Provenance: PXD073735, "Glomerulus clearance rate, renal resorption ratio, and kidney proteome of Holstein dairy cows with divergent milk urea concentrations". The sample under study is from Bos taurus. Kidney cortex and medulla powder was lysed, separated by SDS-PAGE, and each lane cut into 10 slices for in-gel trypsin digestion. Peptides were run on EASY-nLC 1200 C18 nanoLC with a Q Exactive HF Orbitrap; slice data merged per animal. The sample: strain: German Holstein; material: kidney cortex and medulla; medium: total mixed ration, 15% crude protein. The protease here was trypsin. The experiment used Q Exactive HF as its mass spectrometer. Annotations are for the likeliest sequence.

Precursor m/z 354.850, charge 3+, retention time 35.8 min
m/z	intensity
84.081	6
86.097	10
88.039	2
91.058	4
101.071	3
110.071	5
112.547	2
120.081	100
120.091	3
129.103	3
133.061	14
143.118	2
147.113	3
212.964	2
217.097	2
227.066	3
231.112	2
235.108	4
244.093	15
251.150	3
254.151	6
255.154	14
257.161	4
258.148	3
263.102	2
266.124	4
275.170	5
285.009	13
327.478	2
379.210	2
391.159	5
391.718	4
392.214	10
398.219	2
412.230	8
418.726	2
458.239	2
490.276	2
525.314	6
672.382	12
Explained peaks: 120.08 = immonium F; 244.09 = int. DQ; 672.38 = y5; 86.10 = immonium L/I; 392.21 = y6-NH3++; 412.23 = y3; 525.31 = y4; 84.08 = immonium K-NH3; 110.07 = immonium H; 391.16 = b3; 275.17 = y2; 266.12 = int. HQ; 235.11 = a2; 257.16 = y2-H2O; 147.11 = y1; 258.15 = y2-NH3; 251.15 = int. LH; 129.10 = y1-H2O; 101.07 = immonium Q; 458.24 = y7++; 88.04 = immonium D; 398.22 = int. FLH; 379.21 = int. LHQ; 263.10 = b2
Top hit: FDQFLHQK
P(correct): 99%
Next best: none found
Modified residues: none
Share of listed intensity explained: 74%
Bond coverage: 7 of 7
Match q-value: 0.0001
Protein's organism: Bos taurus
Precursor neutral mass: 1061.528 Da